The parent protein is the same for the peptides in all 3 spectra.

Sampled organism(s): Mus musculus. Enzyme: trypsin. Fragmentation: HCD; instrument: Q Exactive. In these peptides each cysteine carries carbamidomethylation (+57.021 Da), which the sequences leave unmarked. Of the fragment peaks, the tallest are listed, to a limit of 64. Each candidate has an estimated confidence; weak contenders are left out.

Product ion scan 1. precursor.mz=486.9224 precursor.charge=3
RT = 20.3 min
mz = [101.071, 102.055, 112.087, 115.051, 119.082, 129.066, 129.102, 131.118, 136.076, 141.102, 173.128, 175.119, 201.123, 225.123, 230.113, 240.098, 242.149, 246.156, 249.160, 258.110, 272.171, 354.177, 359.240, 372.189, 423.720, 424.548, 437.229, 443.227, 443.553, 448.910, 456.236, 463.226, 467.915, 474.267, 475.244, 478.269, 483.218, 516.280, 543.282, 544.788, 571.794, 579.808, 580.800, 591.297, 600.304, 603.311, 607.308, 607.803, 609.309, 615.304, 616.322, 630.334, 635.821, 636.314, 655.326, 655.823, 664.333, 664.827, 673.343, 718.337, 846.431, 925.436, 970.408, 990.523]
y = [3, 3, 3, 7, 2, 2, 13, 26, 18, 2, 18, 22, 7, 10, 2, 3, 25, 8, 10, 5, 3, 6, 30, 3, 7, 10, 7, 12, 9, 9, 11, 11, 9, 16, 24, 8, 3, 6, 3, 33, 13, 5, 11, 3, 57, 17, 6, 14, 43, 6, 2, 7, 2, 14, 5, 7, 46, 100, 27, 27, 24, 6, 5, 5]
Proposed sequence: IQEK[GG]KDEDIAR
ID confidence: 99%
Peaks accounted for: y1 at 175.12, y2 at 246.16, y3 at 359.24, y4 at 474.27, y5 at 603.31, y6 at 718.34, y7 at 846.43, y7++ at 423.72, y8++ at 544.79, y9++ at 609.31, y10++ at 673.34, b2 at 242.15, b9++ at 607.31, y9-H2O++ at 600.30, y10-H2O++ at 664.33, y10-NH3++ at 664.83, b2-NH3 at 225.12, int QE-CO at 230.11, int QE-H2O at 240.10, int QE at 258.11, int EK[GG]-H2O at 354.18, int EK[GG] at 372.19, imm(Q) at 101.07, imm(E) at 102.06, imm(R-NH3) at 112.09

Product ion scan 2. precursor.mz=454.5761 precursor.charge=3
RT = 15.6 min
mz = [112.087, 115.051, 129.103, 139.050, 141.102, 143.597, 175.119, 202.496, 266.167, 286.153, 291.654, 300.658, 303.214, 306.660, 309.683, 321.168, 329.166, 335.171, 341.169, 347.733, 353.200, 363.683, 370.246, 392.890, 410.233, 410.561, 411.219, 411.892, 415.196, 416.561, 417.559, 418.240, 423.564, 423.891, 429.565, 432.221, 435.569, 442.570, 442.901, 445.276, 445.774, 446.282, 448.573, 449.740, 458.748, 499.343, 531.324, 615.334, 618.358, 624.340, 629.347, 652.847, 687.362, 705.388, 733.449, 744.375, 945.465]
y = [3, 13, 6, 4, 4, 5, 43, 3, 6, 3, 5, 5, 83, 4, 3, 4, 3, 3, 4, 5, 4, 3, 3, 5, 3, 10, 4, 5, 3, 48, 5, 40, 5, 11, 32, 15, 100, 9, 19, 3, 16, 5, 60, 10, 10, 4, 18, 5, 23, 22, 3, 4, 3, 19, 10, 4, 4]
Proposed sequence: EREK[GG]SSLDKR
ID confidence: 99%
Peaks accounted for: y1 at 175.12, y2 at 303.21, y3 at 418.24, y4 at 531.32, y4++ at 266.17, y5 at 618.36, y5++ at 309.68, y6 at 705.39, y6++ at 353.20, b2 at 286.15, b3 at 415.20, b4++ at 329.17, b5 at 744.38, y2-NH3++ at 143.60, b5-H2O++ at 363.68, precursor-H2O+++ at 448.57, imm(R-NH3) at 112.09

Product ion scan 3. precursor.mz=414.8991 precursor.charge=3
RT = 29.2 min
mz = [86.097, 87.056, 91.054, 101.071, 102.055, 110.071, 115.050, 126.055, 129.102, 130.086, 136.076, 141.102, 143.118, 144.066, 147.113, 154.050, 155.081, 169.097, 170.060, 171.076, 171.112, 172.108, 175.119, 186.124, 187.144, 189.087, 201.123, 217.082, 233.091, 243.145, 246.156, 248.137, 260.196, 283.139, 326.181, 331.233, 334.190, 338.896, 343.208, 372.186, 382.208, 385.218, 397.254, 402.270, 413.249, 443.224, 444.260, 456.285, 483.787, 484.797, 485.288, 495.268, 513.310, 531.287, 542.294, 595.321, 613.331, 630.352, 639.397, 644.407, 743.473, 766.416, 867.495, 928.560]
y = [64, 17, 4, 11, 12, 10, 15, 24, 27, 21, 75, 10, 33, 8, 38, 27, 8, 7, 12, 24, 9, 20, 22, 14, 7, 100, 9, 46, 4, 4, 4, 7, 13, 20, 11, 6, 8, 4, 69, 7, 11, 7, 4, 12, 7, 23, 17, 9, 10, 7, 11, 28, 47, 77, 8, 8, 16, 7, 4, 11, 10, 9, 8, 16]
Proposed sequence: GIK[GG]EAVSTPAR
ID confidence: 99%
Peaks accounted for: y1 at 175.12, y2 at 246.16, y3 at 343.21, y3++ at 172.11, y4 at 444.26, y5 at 531.29, y6 at 630.35, b2 at 171.11, b3 at 413.25, b4 at 542.29, b5 at 613.33, y3-NH3 at 326.18, b5-H2O at 595.32, a2 at 143.12, int K[GG]EA at 443.22, imm(L/I) at 86.10, imm(E) at 102.06

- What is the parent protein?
  Coiled-coil domain-containing protein 50 (Ccdc50, Q810U5).

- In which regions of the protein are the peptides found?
  IQEKKDEDIAR (104-114), GIKEAVSTPAR (155-165), EREKSSLDKR (222-231).

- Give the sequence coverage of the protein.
  covered=32; length=305 residues; coverage=10%